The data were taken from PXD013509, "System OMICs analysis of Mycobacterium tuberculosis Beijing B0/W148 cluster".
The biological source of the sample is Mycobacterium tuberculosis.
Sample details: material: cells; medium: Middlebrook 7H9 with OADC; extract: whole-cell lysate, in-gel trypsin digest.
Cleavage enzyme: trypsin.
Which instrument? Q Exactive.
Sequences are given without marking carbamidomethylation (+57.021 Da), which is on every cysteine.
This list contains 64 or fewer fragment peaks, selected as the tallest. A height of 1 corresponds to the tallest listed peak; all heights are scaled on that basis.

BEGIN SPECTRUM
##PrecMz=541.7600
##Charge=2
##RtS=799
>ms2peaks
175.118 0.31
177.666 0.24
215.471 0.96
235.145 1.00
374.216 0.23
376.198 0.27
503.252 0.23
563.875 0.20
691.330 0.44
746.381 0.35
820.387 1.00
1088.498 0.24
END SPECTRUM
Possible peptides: {"VYESTEQAR": "99%"}
Molecular formula: C45H71N13O18
Precursor error: +1.3 ppm
Intensity explained: 59%
Bonds covered: 5 of 8
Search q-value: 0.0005
Protein match: Threonine--tRNA ligase (thrS, P9WFT5)
Location: 151-159
Protein's organism: Mycobacterium tuberculosis
Marked peaks: y1+ 175.118; a2+ 235.145; y3+ 374.216; y4+ 503.252; y6+ 691.330; y7+ 820.387